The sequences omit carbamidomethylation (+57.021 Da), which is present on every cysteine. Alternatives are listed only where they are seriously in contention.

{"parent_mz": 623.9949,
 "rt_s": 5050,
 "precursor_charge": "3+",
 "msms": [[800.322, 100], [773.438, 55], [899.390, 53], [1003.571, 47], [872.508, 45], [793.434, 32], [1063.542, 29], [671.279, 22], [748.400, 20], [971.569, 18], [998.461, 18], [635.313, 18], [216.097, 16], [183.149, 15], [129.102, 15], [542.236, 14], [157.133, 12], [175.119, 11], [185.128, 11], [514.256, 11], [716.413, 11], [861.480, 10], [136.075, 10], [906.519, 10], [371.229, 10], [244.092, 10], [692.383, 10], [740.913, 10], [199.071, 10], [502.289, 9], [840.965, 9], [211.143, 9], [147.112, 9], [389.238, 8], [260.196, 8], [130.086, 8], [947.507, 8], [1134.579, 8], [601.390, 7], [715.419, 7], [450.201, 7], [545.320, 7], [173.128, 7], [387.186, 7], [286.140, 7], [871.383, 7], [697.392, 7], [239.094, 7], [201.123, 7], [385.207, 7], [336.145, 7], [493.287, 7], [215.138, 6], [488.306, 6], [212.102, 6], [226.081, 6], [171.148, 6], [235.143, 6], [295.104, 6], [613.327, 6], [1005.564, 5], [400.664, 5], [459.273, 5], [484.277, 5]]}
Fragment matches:
b7 800.322
y7 773.438
b8 899.390
y8 872.508
b6 671.279
y14++ 748.400
y9 971.569
b9 998.461
y1-H2O 129.102
b5-H2O 542.236
y6 716.413
y3-H2O 371.229
y1 147.112
y3 389.238
y2 260.196
y1-NH3 130.086
y5 601.390
int. GDL 286.140
int. VGDL 385.207
y4 488.306
b2-CH4SO 212.102
Proposed peptide: M(+15.99)QVNAE(-18.01)EVVVGDLVEIK, favoured or M(+15.99)QVNAEE(-18.01)VVVGDLVEIK, outside chance
Observed mass: 1868.963 Da

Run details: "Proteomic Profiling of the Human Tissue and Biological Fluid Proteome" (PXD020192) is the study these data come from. Sample species: Homo sapiens. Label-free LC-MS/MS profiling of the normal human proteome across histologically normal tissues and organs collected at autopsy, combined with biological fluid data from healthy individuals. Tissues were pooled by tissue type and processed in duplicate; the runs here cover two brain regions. Sample details: material: frontal cortex; clinical group: normal. The sample was digested using trypsin. The measurements used Q Exactive HF as the mass spectrometer and HCD for fragmentation.